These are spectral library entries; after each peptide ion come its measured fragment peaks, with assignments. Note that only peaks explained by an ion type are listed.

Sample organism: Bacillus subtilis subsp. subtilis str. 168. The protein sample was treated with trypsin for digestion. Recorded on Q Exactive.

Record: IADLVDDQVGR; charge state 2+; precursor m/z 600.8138
157.1341	999	a2
175.1196	154	y1
185.1290	545	b2
232.1380	87	y2
300.1561	921	b3
459.2689	134	y4
574.2941	113	y5
689.3253	573	y6
788.3865	501	y7
901.4734	138	y8
1016.4903	476	y9
1087.5344	170	y10
Probability correct: 99%

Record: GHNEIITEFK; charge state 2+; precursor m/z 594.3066
102.0558	30	imm E
110.0724	250	imm H
120.0822	226	imm F
129.1031	262	y1-18
130.0867	174	y1-17
147.1138	332	y1
167.0936	417	a2
195.0890	999	b2
231.0989	66	internal TE
244.0941	84	internal NE
276.1723	59	y2-18
291.1214	83	b3-18
292.1064	74	b3-17
294.1830	465	y2
309.1334	97	b3
357.1769	93	internal NEI
405.2133	95	y3-18
423.2258	25	y3
438.1742	183	b4
524.2731	136	y4
551.2613	111	b5
565.7974	55	y9^2
637.3565	121	y5
664.3417	72	b6
747.3892	41	b7-18
750.4445	64	y6
879.4799	33	y7
993.5349	171	y8
Probability correct: 99%

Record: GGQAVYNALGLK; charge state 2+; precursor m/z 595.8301
101.0722	578	imm Q
115.0510	403	b2
129.1033	142	y1-18
136.0765	256	imm Y
147.1135	247	y1
186.0887	128	internal GQ
200.1033	70	internal QA
243.1098	967	b3
314.1483	567	b4
317.2183	347	y3
430.3024	205	y4
501.3449	112	y5
615.3825	137	y6
778.4507	999	y7
877.5181	440	y8
948.5522	411	y9
Probability correct: 99%

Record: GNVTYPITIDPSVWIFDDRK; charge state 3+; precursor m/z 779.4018
120.0810	273	imm F
129.1022	105	y1-18
130.0862	53	y1-17
136.0757	551	imm Y
147.1126	119	y1
155.0451	114	b2-17
159.0918	64	imm W
172.0717	629	b2
173.1286	29	internal VT-28
183.1133	54	internal VT-18
183.1492	510	internal PI-28
185.0923	27	internal PS
186.1238	28	internal NV-28
187.1440	86	internal IT-28
197.1285	25	internal IT-18
201.1233	147	internal VT
211.1442	295	internal PI
214.1189	27	internal NV
215.1390	77	internal IT
229.1181	147	internal ID
233.1284	45	internal YP-28
243.1449	73	a3
261.1236	144	internal YP
271.1398	181	b3
294.1815	172	internal PIT-18
303.2136	146	y2
312.1922	369	internal PIT
330.1689	144	internal TID
354.1764	225	b4-18
355.1604	96	b4-17
372.1898	184	b4
397.2089	84	y6^2
418.2408	155	y3
425.2767	34	internal PITI
517.2394	147	b5-18
533.2653	46	y4
535.2546	46	b5
540.3029	343	internal PITID
680.3380	133	y5
793.4260	80	y6
796.4115	39	y13^2
979.4988	175	y7
1165.6033	26	y9
1262.6516	999	y10
1377.6869	238	y11
1490.7761	43	y12
1591.8208	73	y13
1801.9490	194	y15
1965.0138	32	y16
Probability correct: 99%